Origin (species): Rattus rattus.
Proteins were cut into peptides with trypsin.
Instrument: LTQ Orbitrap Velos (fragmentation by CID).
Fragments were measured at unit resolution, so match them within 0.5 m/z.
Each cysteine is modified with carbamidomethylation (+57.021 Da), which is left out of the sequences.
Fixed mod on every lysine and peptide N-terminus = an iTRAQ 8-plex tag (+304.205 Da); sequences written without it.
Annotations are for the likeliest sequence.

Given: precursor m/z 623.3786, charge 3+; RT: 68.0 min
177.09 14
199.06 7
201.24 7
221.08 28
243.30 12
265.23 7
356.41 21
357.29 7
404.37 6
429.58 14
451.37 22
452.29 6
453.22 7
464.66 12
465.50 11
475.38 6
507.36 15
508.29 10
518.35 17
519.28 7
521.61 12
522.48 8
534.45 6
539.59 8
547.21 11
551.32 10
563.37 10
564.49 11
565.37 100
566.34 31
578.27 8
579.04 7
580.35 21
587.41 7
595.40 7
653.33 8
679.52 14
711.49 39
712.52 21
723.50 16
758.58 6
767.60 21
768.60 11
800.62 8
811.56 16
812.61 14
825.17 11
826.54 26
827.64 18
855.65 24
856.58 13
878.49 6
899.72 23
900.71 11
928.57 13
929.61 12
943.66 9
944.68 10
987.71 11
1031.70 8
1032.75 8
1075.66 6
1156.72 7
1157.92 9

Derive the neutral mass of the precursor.
Multiplying (m/z − 1.00728) by 3 gives a neutral mass of 1867.114 Da.

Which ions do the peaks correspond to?
y1 +K 451.37, y2 +L 564.49, y3 +M[+15.9949] 711.49, y3 2+ 356.41, b5 1157.92, y1 isotope 452.29, y3 isotope 712.52

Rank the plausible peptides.
KAMFAM[+15.9949]LK
Assignment confidence: 95%
Also possible: none found

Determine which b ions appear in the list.
b5.

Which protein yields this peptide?
Visual pigment-like receptor peropsin (Rrh, A0A1W2Q6H2, Rattus norvegicus), residues 303 to 310.

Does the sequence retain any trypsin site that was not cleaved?
1 skipped, after K1.

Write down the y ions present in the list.
y1, y2 and y3.